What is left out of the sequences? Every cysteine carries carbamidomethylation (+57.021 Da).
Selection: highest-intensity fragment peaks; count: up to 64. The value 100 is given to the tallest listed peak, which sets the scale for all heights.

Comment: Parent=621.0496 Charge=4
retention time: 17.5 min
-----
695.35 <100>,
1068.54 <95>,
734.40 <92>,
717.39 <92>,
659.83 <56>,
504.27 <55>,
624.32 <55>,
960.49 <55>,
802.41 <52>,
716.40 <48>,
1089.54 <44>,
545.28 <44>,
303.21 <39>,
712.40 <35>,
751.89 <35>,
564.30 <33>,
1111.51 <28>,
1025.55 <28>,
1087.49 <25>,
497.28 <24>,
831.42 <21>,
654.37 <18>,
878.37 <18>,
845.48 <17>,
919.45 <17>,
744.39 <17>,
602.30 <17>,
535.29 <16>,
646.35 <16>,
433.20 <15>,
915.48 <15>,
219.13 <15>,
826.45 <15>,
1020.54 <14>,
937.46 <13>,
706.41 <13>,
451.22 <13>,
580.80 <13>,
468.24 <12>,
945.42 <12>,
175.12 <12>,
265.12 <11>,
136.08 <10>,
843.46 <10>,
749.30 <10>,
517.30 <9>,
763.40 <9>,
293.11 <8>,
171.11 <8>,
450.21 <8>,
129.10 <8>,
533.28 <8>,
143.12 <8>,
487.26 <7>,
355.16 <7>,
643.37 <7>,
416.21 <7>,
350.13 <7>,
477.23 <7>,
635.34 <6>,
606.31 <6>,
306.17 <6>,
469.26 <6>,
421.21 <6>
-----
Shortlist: {"YEGVANDETLAASAEDKAEVDKR": "confident"}
Modified residues: none
Elemental formula: C103H165N29O42
Explained intensity: 44%
From protein: RRM domain-containing protein (PPAR00522_LOCUS6589, A0A7S0YDF2)
Precursor neutral mass: 2480.169 Da
Stretches of unproven order: Y1-E2, V4-D7, E15-D16, V20-D21
Annotation:
| m/z | ion |
|---|---|
| 175.12 | y(1) +R |
| 303.21 | y(2) +K |
| 517.30 | y(4) +VD |
| 646.35 | y(5) +E |
| 717.39 | y(6) +A |
| 845.48 | y(7) +K |
| 1089.54 | y(9) +ED |
| 545.28 | y(9)²⁺ |
| 580.80 | y(10)²⁺ +A |
| 624.32 | y(11)²⁺ +S |
| 659.83 | y(12)²⁺ +A |
| 695.35 | y(13)²⁺ +A |
| 751.89 | y(14)²⁺ +L |
| 802.41 | y(15)²⁺ +T |
| 535.29 | y(15)³⁺ |
| 293.11 | b(2) +YE |
| 350.13 | b(3) +G |
| 749.30 | b(7) |
| 878.37 | b(8) +E |
| 265.12 | a(2) |
| 143.12 | internal-VA-CO |
| 171.11 | internal-VA |
| 136.08 | Imm-Y |

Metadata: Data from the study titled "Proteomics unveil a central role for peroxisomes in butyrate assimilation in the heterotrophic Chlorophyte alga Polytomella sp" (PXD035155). Origin (species): Polytomella sp. SAG 198.80. Sample conditions: strain: SAG 198.80; material: cells; medium: HBP medium with butyrate (1 gC/L); time: exponential growth phase. The sample was digested using trypsin. The measurements were made on Q Exactive HF.